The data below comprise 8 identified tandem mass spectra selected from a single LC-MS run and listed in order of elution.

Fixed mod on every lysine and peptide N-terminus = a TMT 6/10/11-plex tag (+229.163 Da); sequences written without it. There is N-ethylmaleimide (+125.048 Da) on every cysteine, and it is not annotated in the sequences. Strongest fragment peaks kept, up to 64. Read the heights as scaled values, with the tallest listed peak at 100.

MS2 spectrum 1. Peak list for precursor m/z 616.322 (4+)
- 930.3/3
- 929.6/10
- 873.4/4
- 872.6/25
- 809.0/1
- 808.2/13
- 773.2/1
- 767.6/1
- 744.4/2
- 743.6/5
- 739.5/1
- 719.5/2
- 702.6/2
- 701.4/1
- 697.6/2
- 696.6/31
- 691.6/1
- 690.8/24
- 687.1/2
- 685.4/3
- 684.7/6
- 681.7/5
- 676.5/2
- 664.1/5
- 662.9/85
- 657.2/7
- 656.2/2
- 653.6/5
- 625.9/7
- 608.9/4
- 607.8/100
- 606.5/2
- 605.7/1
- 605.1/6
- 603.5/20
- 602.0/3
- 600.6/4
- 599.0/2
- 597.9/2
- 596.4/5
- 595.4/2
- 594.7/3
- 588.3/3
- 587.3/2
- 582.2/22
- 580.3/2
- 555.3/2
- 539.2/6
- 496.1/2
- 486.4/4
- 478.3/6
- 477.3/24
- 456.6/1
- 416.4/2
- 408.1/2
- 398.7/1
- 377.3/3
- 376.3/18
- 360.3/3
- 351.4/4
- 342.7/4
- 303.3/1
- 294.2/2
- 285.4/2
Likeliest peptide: IMGFHRPGSGSEEENQTK
Confidence: 0.99
Calculated mass: 2461.2426 Da; Share of listed intensity explained: 46%
Ion assignments: y1 at 376.3, y2 at 477.3, y9(2+) at 625.9, b13(2+) at 808.2, b14(2+) at 872.6, b14(3+) at 582.2, b15(2+) at 929.6, b16(3+) at 662.9, b17(3+) at 696.6, y1+i at 377.3, y2+i at 478.3

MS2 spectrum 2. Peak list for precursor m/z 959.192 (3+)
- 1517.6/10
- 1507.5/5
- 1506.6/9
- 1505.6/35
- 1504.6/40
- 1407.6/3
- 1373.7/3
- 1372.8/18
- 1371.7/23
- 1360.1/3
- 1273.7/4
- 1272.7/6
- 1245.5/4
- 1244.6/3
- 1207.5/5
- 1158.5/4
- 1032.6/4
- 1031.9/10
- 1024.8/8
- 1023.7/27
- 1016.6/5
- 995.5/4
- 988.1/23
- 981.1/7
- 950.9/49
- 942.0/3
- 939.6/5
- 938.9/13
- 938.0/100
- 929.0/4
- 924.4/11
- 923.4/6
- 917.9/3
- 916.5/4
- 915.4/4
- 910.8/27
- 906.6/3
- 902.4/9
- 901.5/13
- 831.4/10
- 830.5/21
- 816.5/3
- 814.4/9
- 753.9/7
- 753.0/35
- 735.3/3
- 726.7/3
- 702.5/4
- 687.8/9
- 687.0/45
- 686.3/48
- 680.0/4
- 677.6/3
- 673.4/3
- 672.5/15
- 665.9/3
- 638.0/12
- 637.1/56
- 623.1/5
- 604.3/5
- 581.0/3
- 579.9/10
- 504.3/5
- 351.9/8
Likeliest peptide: KDLLTENVPYCDAPTQKQ
Confidence: 0.99
Calculated mass: 2874.5406 Da; Share of listed intensity explained: 53%
Ion assignments: y2 at 504.3, y5 at 830.5, y6 at 901.5, y7 at 1016.6, y8 at 1244.6, y9 at 1407.6, y10 at 1504.6, y10(2+) at 753.0, y13(2+) at 924.4, b2 at 702.5, b2(2+) at 351.9, b6 at 1158.5, b6(2+) at 579.9, b7 at 1272.7, b7(2+) at 637.1, b8 at 1371.7, b8(2+) at 686.3, b10(2+) at 816.5, b12(2+) at 988.1, b13(2+) at 1023.7, b17(3+) at 910.8, y5+i at 831.4, y6+i at 902.4, b7+i at 1273.7, b8+i at 1372.8, y10+i at 1505.6

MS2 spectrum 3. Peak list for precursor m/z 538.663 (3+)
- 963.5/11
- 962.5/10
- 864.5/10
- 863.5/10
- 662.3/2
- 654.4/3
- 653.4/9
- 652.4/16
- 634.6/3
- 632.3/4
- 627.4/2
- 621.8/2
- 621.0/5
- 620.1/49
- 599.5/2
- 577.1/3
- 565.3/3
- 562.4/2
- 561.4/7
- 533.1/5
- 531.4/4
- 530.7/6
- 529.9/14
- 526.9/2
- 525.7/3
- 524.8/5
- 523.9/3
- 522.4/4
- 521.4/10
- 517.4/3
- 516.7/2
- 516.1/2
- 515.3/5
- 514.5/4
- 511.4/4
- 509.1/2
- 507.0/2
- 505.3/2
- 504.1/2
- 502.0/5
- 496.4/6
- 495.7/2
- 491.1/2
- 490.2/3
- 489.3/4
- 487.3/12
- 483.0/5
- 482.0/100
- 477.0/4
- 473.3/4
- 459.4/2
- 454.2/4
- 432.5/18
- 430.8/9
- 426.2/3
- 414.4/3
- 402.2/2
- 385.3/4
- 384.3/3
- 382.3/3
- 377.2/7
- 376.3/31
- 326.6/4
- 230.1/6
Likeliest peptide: ALFSSGAVLYK
Confidence: 0.90
Calculated mass: 1612.9594 Da; Share of listed intensity explained: 56%
Ion assignments: y1 at 376.3, y3 at 652.4, b2 at 414.4, b3 at 561.4, b7 at 863.5, b7(2+) at 432.5, b8 at 962.5, b8(2+) at 482.0, b10(2+) at 620.1, y2-H2O at 521.4, y1+i at 377.2, b3+i at 562.4, y3+i at 653.4

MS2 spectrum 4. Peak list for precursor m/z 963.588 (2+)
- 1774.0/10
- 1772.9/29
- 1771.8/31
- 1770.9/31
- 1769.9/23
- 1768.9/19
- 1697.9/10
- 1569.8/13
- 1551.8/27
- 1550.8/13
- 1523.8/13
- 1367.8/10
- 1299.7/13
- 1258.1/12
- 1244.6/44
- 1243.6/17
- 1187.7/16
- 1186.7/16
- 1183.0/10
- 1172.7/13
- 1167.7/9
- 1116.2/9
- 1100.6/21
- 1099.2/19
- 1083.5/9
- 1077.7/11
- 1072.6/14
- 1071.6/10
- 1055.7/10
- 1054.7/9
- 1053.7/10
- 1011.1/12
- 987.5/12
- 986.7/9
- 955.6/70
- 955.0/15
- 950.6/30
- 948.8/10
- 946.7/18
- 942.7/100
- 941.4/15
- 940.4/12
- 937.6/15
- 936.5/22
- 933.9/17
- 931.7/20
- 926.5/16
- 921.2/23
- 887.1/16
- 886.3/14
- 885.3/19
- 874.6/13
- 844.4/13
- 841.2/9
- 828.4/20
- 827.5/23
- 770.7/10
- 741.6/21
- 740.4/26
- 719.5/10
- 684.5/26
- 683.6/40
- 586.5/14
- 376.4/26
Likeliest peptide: LREMLNISGPPLK
Confidence: 0.99
Calculated mass: 1925.1538 Da; Share of listed intensity explained: 19%
Ion assignments: y1 at 376.4, y3 at 586.5, y4 at 683.6, y5 at 740.4, y6 at 827.5, y7 at 940.4, y9 at 1167.7, b6 at 986.7, b8 at 1186.7, b9 at 1243.6, b11(2+) at 719.5, b12 at 1550.8, a5 at 844.4

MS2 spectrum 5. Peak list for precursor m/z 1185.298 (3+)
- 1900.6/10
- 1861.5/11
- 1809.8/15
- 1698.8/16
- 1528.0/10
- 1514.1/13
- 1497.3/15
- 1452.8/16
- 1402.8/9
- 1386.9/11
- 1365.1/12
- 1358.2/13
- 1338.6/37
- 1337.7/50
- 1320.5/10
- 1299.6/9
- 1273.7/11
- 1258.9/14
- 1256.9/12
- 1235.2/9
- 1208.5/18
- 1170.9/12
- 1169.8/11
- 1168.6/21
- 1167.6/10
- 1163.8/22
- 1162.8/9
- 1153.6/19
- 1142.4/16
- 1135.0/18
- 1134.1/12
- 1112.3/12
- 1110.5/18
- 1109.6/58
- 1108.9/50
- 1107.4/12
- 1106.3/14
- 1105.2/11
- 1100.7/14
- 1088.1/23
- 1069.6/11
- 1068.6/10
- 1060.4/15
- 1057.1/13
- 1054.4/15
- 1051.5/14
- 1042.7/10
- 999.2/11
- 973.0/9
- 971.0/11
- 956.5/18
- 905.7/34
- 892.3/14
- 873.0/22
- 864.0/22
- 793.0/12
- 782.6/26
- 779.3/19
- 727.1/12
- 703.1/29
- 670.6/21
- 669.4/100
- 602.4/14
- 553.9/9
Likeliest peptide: SALTIQLIQNHFVDEYDPTIEDSYRK
Confidence: 0.90
Calculated mass: 3552.8506 Da; Share of listed intensity explained: 42%
Ion assignments: y4 at 782.6, y9 at 1337.7, y9(2+) at 669.4, y10 at 1452.8, y10(2+) at 727.1, y12(2+) at 873.0, y19(2+) at 1299.6, b4 at 602.4, b7 at 956.5, b8 at 1069.6, b14 at 1809.8, b14(2+) at 905.7, b17(2+) at 1108.9, b19(2+) at 1208.5, b22(2+) at 1386.9, b25(3+) at 1060.4, b16-H2O(2+) at 1042.7, b16(2+) or b8-H2O at 1051.5, y9+i at 1338.6

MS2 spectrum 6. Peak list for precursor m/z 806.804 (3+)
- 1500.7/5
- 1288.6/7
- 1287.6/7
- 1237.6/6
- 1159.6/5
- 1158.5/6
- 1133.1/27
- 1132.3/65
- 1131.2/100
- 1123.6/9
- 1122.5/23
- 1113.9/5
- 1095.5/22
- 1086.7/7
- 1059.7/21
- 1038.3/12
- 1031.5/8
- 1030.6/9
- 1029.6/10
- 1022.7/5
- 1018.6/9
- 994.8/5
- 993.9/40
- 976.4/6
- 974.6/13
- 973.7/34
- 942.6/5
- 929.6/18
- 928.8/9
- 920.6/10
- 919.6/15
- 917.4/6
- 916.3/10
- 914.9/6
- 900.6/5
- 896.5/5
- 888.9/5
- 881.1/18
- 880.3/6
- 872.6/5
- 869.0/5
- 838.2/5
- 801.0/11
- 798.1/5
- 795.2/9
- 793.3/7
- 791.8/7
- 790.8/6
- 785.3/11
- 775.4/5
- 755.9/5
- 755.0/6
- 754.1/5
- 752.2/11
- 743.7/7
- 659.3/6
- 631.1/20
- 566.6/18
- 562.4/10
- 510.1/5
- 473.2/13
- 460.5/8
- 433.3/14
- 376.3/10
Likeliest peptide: NEWGSLLEELVKEGK
Confidence: 0.99
Calculated mass: 2417.3775 Da; Share of listed intensity explained: 39%
Ion assignments: y1 at 376.3, y2 at 433.3, y3 at 562.4, y4 at 919.6, y4(2+) at 460.5, y5 at 1018.6, y6(2+) at 566.6, y7(2+) at 631.1, y9(2+) at 752.2, y13(2+) at 973.7, y14(2+) at 1038.3, b2 at 473.2, b3 at 659.3, b6 at 916.3, b7 at 1029.6, b8 at 1158.5, b9 at 1287.6, b12(2+) at 928.8, b13(2+) at 993.9, y6-H2O at 1113.9, b5-H2O at 785.3, p-H2O(3+) at 801.0, b6+i at 917.4, y4+i at 920.6, b8+i at 1159.6

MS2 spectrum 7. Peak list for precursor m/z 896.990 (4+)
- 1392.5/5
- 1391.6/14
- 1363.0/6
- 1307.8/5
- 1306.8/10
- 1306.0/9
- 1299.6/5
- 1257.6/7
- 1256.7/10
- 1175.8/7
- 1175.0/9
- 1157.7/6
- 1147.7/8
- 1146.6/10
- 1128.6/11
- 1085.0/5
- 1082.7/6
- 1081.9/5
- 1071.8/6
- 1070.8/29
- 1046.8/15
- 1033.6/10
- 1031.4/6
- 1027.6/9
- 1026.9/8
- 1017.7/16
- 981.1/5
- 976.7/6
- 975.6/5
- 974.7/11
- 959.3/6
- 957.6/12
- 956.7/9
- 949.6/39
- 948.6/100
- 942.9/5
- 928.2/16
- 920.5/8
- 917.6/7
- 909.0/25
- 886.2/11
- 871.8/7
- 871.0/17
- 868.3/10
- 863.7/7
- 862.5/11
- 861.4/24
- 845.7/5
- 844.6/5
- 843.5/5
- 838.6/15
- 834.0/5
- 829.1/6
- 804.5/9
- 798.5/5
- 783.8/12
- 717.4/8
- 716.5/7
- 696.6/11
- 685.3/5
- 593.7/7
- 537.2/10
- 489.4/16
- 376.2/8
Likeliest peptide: TLTGTVIDSGDGVTHVIPVAEGYVIGSCIK
Confidence: 0.90
Calculated mass: 3583.9213 Da; Share of listed intensity explained: 41%
Ion assignments: y1 at 376.2, y2 at 489.4, y3 at 717.4, y4 at 804.5, y5 at 861.4, y6 at 974.7, y13(2+) at 845.7, y17(2+) at 1070.8, b17(2+) at 948.6, b19(2+) at 1046.8, b23(2+) at 1256.7, b25(2+) at 1363.0, b26(2+) at 1391.6, y5-H2O at 843.5, y6-NH3 at 957.6, b21(2+) or a10 at 1146.6, y5+i at 862.5, y6+i at 975.6

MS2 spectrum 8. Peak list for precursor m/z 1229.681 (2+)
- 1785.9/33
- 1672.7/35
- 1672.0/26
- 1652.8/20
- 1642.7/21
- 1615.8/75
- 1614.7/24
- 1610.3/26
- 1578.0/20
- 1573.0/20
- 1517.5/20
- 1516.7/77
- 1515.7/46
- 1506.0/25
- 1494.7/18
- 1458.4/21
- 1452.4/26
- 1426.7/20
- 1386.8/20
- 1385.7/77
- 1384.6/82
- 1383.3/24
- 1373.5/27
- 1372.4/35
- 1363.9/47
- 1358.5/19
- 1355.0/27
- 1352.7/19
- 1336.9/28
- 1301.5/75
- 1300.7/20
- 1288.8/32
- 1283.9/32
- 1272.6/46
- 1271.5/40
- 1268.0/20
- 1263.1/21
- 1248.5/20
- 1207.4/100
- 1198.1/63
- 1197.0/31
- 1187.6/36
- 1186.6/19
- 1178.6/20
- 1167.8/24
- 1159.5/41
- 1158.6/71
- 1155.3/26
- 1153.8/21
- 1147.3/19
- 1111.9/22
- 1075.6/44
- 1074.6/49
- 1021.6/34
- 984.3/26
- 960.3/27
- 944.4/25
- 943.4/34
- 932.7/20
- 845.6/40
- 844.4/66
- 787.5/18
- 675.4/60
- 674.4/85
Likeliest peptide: TIEECEVILMVGLPGSGK
Confidence: 0.90
Calculated mass: 2457.3265 Da; Share of listed intensity explained: 32%
Ion assignments: y5 at 674.4, y6 at 787.5, y7 at 844.4, y9 at 1074.6, y10 at 1187.6, y11 at 1300.7, b7 at 1158.6, b8 at 1271.5, b9 at 1384.6, b10 at 1515.7, b11 at 1614.7, y8 or y15(2+) at 943.4, y7+i at 845.6, b7+i at 1159.5, b9+i at 1385.7

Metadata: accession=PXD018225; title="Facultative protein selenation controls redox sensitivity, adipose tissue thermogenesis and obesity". Source organism: Mus musculus. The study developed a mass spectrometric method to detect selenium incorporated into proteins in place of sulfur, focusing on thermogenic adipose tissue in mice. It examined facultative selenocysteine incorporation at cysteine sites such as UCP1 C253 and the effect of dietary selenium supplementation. Proteins were digested with trypsin. These are CID spectra acquired on LTQ Orbitrap Velos. Fragments were measured at unit resolution, so match them within 0.5 m/z.